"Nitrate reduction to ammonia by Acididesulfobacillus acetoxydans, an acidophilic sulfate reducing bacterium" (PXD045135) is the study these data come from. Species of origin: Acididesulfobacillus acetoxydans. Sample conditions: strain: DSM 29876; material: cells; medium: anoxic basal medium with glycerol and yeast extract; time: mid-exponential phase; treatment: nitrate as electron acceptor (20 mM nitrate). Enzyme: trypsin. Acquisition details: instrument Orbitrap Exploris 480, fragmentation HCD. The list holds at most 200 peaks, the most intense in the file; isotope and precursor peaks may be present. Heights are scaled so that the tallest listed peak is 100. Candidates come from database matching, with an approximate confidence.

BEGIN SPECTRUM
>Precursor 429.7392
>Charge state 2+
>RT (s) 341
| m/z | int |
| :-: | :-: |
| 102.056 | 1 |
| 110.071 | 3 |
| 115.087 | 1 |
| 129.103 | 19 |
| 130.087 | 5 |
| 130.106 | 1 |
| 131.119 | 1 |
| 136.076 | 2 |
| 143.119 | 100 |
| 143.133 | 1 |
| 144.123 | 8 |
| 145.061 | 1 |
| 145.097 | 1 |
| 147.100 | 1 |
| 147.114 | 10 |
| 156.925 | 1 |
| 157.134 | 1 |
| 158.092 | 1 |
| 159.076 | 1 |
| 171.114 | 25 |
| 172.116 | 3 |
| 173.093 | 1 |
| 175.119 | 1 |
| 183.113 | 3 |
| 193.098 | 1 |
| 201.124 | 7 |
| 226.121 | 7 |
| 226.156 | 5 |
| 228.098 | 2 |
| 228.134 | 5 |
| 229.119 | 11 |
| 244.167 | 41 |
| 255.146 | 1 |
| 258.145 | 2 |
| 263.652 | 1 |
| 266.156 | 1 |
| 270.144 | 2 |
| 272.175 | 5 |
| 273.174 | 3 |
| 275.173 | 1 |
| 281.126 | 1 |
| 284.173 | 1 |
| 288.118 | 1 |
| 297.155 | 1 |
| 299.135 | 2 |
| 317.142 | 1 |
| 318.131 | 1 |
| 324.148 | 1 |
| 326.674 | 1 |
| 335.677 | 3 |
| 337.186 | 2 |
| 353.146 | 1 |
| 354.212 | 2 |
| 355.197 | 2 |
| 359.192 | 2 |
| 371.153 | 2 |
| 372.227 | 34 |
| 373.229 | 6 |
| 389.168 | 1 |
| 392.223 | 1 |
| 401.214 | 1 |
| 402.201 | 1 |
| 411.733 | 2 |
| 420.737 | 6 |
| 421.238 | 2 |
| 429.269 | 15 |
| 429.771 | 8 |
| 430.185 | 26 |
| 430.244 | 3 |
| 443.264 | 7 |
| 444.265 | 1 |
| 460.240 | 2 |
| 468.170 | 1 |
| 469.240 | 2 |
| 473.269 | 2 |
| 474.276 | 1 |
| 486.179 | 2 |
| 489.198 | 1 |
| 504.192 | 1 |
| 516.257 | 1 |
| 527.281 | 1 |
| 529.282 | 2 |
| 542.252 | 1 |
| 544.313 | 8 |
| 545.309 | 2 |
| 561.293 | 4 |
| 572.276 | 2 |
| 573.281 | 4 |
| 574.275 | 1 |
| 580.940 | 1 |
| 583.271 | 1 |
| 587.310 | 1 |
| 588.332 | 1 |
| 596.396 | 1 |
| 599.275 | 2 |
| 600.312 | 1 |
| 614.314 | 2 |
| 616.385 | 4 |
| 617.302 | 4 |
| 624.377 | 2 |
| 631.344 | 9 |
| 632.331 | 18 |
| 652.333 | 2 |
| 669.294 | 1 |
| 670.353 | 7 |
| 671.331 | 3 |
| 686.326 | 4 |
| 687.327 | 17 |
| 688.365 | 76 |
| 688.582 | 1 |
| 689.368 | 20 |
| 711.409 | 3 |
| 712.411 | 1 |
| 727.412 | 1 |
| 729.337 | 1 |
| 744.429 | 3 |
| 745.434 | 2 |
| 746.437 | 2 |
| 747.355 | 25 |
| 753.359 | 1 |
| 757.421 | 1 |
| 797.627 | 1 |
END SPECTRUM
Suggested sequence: GLGSTAPQK
Probability: 99%
Next best: n/a
Mass error: +3.7 ppm | Share of listed intensity explained: 56% | Bond coverage: 7 of 8 | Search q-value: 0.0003 | Order not shown by the fragments: G1-L2
Peak annotations:
y1 +K 147.114
y2 +Q 275.173
y3 +P 372.227
y4 +A 443.264
y5 +T 544.313
y6 +S 631.344
y7 +G 688.365
b2 +GL 171.114
b3 +G 228.134
y1-H2O 129.103
y1-NH3 130.087
y2-NH3 258.145
y3-NH3 355.197
y5-NH3 527.281
y5-H2O++ 263.652
y6-NH3 614.314
y7-H2O 670.353
y7-H2O++ 335.677
y8-H2O++ 392.223
b4-H2O 297.155
b6-H2O 469.240
a2 143.119
prec-H2O++ 420.737
int. GS 145.061
int. TA-CO 145.097
int. TA 173.093
int. PQ 226.121
int. TAP 270.144
y1-H2O isotope 130.106
a2 isotope 144.123
b2 isotope 172.116
y3 isotope 373.229
prec-H2O++ isotope 421.238
y4 isotope 444.265
y7 isotope 689.368
Likely also present: IDATTDPK, charge 2, m/z 430.72; its peaks: b2 229.119, y2 244.167, y3 359.192, y4 460.240, y5 561.293, y6 632.331, y7 747.355